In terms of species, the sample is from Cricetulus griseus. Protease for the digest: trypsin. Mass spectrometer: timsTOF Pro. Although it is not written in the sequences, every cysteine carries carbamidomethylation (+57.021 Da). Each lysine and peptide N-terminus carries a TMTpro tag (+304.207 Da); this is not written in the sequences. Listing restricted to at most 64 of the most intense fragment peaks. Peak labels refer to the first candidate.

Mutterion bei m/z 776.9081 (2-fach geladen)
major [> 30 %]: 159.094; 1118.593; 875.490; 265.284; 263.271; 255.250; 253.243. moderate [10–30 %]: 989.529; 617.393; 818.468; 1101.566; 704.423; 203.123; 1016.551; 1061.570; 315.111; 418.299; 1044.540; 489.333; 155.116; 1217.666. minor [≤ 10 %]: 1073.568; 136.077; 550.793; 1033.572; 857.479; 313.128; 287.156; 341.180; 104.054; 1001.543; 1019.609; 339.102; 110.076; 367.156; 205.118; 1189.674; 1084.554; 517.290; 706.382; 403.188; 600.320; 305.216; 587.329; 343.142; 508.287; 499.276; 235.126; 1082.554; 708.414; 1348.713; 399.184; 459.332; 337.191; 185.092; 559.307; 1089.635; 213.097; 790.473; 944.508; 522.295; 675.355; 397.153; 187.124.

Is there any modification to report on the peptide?
Modifications to report: none.

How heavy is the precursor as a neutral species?
1551.802 Da = 2 × (m/z − 1.00728).

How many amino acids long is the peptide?
Residue count: 12.

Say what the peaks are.
104.054 (Imm-M) | 159.094 (Imm-W) | 205.118 (y2) | 305.216 (cleaved tag) | 418.299 (b1) | 489.333 (b2) | 617.393 (b3) | 704.423 (b4) | 790.473 (a5) | 818.468 (b5) | 857.479 (b6-H2O) | 875.490 (b6) | 1033.572 (a7) | 1044.540 (b7-NH3) | 1061.570 (b7) | 1101.566 (b8-NH3) | 1118.593 (b8) | 1217.666 (b9) | 1348.713 (b10)

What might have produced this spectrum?
LAQSNGWGVMVS
Confidence: 99%

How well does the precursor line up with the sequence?
From the calculated m/z, 776.9093, an error of -1.5 ppm follows.

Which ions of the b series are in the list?
b1, b2, b3, b4, b5, b6, b7, b8, b9 and b10.